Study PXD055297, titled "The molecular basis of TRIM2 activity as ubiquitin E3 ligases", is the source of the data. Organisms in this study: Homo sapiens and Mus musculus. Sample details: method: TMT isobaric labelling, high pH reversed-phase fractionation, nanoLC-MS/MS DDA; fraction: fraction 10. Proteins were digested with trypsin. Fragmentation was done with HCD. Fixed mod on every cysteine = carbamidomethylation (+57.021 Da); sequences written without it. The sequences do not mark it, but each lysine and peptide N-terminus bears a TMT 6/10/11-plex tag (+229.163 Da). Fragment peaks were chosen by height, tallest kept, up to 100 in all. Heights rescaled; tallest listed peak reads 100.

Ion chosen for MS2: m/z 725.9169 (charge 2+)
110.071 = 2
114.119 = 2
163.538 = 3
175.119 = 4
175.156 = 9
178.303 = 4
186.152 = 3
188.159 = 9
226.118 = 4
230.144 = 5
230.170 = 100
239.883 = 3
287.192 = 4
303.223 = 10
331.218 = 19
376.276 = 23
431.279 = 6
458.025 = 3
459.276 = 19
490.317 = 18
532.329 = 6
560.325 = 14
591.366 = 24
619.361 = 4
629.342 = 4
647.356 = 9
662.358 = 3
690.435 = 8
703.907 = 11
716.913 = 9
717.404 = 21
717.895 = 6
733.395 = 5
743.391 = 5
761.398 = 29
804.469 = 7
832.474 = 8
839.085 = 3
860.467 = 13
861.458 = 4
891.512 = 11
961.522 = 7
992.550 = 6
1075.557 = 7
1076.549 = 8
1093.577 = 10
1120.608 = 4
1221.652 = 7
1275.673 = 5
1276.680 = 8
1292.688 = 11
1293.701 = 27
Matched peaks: 376.276 -> y1 +K; 490.317 -> y2 +N; 591.366 -> y3 +T; 690.435 -> y4 +V; 804.469 -> y5 +N; 891.512 -> y6 +S; 992.550 -> y7 +T; 1120.608 -> y8 +Q; 331.218 -> b1 +T; 459.276 -> b2 +Q; 560.325 -> b3 +T; 647.356 -> b4 +S; 761.398 -> b5 +N; 860.467 -> b6 +V; 961.522 -> b7 +T; 1075.557 -> b8 +N; 629.342 -> b4-18; 743.391 -> b5-18; 303.223 -> a1; 431.279 -> a2; 532.329 -> a3; 619.361 -> a4; 832.474 -> a6; 716.913 -> precursor-18(2+); 717.404 -> precursor-17(2+); 230.170 -> cleaved tag
Sequence: TQTSNVTNK (confidence 0.99)
Modified residues: only the fixed ones; Error: -0.0 ppm; Bonds covered: 8 of 8; Organism: Homo sapiens; Order taken from the database: none